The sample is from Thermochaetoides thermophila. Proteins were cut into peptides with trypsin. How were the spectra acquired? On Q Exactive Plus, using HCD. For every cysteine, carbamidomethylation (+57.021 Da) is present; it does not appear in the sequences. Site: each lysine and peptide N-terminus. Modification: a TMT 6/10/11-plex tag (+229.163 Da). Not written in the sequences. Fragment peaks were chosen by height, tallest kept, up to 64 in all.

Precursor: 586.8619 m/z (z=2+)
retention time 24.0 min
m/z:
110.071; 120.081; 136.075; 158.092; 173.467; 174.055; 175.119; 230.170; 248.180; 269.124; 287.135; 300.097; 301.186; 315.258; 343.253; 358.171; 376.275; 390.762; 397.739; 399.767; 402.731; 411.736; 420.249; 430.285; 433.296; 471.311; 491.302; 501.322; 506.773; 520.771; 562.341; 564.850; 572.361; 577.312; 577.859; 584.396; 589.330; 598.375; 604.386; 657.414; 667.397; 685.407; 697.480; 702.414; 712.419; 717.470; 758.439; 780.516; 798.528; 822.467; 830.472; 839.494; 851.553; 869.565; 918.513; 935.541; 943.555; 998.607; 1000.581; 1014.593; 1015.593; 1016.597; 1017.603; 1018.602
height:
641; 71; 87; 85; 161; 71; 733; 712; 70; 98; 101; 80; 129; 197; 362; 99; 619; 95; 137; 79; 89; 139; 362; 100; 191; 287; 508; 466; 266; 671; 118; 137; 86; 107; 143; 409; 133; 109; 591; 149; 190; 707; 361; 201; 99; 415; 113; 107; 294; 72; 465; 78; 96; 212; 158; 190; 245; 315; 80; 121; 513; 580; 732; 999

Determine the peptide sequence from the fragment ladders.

The precursor m/z of 586.8619 at charge 2+ translates to a neutral mass of 1171.709 Da.

y series (read from the C-terminus; start 19.018, water plus a proton):
y1 175.119: +156.101 = R
y? 589.330: +414.211 = an open gap
y? 702.414: +113.084 = L/I
y? 830.472: +128.058 = Q
What remains between the final y ion and the whole peptide (MH+)? 342.24 = L/I with the terminal +229.16

b series, reading in from the N-terminus, initial value a proton (1.007):
b1 343.253: +342.246 = L/I with the terminal +229.16
b2 471.311: +128.058 = Q
b3 584.396: +113.085 = L/I
b4 697.480: +113.084 = L/I
b5 798.528: +101.048 = T
b6 869.565: +71.037 = A
b7 998.607: +129.042 = E
Difference between MH+ less water and the last b ion: 156.10 = R

The matching sequence is LQLLTAER, which has a calculated mass of 1171.713 Da. Telling L from I takes more than these masses.

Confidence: 0.99
Fragment ions:
  158.092 y1-NH3
  175.119 y1
  230.170 cleaved tag
  287.135 y2-NH3
  315.258 a1
  343.253 b1
  358.171 y3-NH3
  471.311 b2
  577.859 parent-H2O^2
  584.396 b3
  589.330 y5
  697.480 b4
  702.414 y6
  780.516 b5-H2O
  798.528 b5
  830.472 y7
  851.553 b6-H2O
  869.565 b6
  998.607 b7